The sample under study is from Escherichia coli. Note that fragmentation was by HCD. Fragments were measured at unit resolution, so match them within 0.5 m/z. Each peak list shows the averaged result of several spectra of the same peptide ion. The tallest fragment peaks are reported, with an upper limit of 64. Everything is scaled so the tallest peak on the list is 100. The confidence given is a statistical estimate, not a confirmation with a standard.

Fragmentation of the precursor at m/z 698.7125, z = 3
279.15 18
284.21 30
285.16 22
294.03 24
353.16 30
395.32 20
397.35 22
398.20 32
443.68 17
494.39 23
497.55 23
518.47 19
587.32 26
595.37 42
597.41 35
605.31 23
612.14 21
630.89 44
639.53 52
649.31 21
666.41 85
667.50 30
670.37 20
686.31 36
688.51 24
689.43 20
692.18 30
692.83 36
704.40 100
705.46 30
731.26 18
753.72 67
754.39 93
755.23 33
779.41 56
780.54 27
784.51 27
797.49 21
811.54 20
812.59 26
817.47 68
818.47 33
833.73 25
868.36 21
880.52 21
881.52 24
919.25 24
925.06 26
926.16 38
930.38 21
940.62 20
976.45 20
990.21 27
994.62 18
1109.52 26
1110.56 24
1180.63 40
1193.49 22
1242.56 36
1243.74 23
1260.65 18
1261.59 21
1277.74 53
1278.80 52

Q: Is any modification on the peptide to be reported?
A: No.

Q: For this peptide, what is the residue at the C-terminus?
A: K = lysine.

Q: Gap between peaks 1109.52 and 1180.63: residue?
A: Gap of 71.11 observed, consistent with residue mass 71.04 for alanine (A).

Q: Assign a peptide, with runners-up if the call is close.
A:
#1 FKGNASVLPADNTLATVTFK (99%)

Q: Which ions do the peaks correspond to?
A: 395.32 -> y3, 494.39 -> y4, 587.32 -> b6-H2O, 595.37 -> y5, 605.31 -> b6, 639.53 -> y12²⁺, 649.31 -> b13-H2O²⁺ or y6-NH3, 666.41 -> y6, 667.50 -> y6 M+1, 692.83 -> prec-H2O³⁺, 704.40 -> b7, 705.46 -> b7 M+1, 779.41 -> y7, 780.54 -> y7 M+1, 817.47 -> b8, 818.47 -> b8 M+1, 880.52 -> y8, 881.52 -> y17²⁺, 994.62 -> y9, 1109.52 -> y10, 1180.63 -> y11, 1260.65 -> y12-NH3, 1277.74 -> y12, 1278.80 -> y12 M+1